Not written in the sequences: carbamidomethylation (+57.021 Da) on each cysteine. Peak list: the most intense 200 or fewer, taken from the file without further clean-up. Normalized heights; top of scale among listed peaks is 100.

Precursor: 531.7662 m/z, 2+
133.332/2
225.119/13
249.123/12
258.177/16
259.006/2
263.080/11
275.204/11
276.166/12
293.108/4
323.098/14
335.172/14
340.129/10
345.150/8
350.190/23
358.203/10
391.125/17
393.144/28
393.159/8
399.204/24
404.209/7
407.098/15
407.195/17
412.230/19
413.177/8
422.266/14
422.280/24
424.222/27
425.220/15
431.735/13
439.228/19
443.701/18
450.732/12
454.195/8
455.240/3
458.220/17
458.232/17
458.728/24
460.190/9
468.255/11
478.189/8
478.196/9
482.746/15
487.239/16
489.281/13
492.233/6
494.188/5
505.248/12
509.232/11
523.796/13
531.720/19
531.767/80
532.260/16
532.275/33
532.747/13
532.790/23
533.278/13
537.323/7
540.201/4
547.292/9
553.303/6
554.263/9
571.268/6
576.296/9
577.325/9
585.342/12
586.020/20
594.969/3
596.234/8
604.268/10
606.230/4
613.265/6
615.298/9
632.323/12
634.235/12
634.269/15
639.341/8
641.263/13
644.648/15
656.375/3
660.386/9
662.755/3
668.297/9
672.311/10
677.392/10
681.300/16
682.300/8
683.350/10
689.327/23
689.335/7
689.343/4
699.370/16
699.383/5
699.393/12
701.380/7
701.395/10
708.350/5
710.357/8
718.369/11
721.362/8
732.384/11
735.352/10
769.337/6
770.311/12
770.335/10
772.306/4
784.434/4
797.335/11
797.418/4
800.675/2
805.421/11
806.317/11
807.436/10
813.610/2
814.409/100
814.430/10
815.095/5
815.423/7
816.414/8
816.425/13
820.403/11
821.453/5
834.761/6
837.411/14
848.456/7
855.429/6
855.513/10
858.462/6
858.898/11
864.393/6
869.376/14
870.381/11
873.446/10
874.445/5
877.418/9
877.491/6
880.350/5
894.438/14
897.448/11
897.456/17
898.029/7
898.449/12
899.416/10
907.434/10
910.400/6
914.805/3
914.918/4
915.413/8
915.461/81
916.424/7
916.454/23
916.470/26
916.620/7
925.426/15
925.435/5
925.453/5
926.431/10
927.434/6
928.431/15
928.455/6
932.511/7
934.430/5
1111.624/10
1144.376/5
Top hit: FTDNYFKK
Match confidence: 0.99
PTMs: none | Chemical formula: C51H71N11O14 | Calculated monoisotopic mass: 1061.5182 Da | Precursor mass error: -0.3 ppm | Share of listed intensity explained: 28% | Cleavages seen: 6 of 7 | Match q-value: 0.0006 | Order not fixed by the main ion series: none
Assignments: 275.204 (y2), 422.280 (y3), 585.342 (y4), 699.393 (y5), 350.190 (y5++), 814.409 (y6), 915.461 (y7), 458.232 (y7++), 249.123 (b2), 478.196 (b4), 641.263 (b5), 258.177 (y2-NH3), 399.204 (y6-NH3++), 897.448 (y7-H2O), 898.449 (y7-NH3), 460.190 (b4-H2O), 770.311 (b6-H2O), 613.265 (a5), 531.767 (parent++), 393.144 (internal DNY), 494.188 (internal TDNY), 916.470 (y7 isotope)

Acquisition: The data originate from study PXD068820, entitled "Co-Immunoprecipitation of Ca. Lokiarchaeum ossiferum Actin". Sample from Candidatus Lokiarchaeum ossiferum. Conditions of this sample: material: formaldehyde-crosslinked cell lysate; treatment: IgG beads (control); extract: immunoprecipitation, on-bead digest. Proteins were proteolysed with trypsin. Spectra from timsTOF HT.